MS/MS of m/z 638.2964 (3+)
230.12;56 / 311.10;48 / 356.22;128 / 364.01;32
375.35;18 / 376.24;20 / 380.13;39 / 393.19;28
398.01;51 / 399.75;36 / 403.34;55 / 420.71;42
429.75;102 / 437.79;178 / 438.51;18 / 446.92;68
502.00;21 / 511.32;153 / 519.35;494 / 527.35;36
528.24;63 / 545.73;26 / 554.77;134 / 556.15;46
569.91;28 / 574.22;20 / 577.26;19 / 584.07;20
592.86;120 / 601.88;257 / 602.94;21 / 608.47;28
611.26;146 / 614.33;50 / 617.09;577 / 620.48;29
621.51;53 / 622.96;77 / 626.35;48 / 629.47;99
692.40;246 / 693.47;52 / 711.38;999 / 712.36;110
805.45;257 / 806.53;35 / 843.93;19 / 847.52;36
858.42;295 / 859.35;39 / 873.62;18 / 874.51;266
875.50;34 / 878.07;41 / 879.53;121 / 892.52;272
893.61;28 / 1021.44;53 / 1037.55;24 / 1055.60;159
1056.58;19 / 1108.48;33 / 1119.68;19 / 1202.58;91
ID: [TMT6plex]-YPSDISYM[Oxidation]PSYHAH 0.99
Chemical formula: C84[13C]4H122N19[15N]O26S; Monoisotopic mass: 1911.8664 Da; Error: +0.5 ppm; Explained intensity: 71%; Bonds covered: 9 of 13; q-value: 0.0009; From protein: Friend leukemia integration 1 transcription factor (FLI1, Q01543); Residues: 381-394; Taxon: Homo sapiens; Cleavage: one end was not made by the enzyme; Order not fixed by the main ion series: P2-D4, Y11-A13
Matched peaks:
356.22 → y6^2
393.19 → b1
420.71 → y7-H2O^2
429.75 → y7^2
511.32 → y8^2
519.35 → b7-H2O^2
527.35 → y4
528.24 → b7^2
545.73 → y9-H2O^2
554.77 → y9^2
592.86 → b8-H2O^2
601.88 → b8^2
611.26 → y10^2
614.33 → y5
692.40 → b4
693.47 → b4 M+1
711.38 → y6
805.45 → b5
806.53 → b5 M+1
858.42 → y7
859.35 → y7 M+1
874.51 → b6-H2O
875.50 → b6-H2O M+1
879.53 → b13^2
892.52 → b6
893.61 → b6 M+1
1021.44 → y8
1037.55 → b7-H2O
1055.60 → b7
1056.58 → b7 M+1
1108.48 → y9
1202.58 → b8

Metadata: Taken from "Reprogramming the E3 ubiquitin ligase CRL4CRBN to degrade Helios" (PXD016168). Organism of origin: Homo sapiens. Peptides were generated by digestion with trypsin. Measured on Orbitrap Fusion Lumos (CID). Fragment masses are of low resolution, good to about 0.5 m/z.